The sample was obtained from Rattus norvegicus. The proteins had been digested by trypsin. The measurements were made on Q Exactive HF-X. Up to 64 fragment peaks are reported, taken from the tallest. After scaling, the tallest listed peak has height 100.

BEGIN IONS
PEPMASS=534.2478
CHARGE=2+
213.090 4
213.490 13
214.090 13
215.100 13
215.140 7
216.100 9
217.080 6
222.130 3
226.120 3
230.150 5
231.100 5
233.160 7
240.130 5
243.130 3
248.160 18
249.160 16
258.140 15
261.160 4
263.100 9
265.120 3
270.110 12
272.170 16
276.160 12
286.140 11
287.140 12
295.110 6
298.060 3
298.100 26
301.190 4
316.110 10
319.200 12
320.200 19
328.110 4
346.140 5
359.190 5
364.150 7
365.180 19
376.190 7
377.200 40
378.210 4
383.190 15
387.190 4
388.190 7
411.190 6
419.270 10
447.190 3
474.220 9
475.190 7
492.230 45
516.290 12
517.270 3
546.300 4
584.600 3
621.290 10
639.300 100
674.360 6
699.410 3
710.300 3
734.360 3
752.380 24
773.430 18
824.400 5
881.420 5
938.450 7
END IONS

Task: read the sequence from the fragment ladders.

Precursor (2+) at m/z 534.2478: neutral mass 1066.481 Da.

y series, read from the C-terminus, starting from water plus a proton (19.018):
y2 276.160: +257.142 = maybe E + K, or R + T; order not shown
y3 377.200: +101.040 = T
y4 492.230: +115.030 = D
y5 639.300: +147.070 = F
y6 752.380: +113.080 = L/I
y7 881.420: +129.040 = E
y8 938.450: +57.030 = G
Subtracting the last y ion from MH+: 129.04 = E

Putting the steps together: EGELFDT<gap 257.142>. This is not a full sequence. Mass does not tell L from I, so L stands for either.

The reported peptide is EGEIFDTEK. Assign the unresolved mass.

EK weighs 257.138, for the gap of 257.142.
Its calculated mass is 1066.482 Da, and the precursor gives 1066.481.

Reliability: 0.99
What each peak is:
- y5, 639.300
- y4, 492.230
- y3, 377.200
- b3-H2O, 298.100
- y6, 752.380
- y2-H2O, 258.140
- y2, 276.160
- y5-H2O, 621.290
- b3, 316.110
- y4-H2O, 474.220
- FD internal, 263.100
- FDT internal, 364.150
- y8, 938.450
- DT internal, 217.080
- b4-H2O, 411.190
- y7, 881.420
- FDT-H2O internal, 346.140
- y3-H2O, 359.190
- IF internal, 261.160
- y6-H2O, 734.360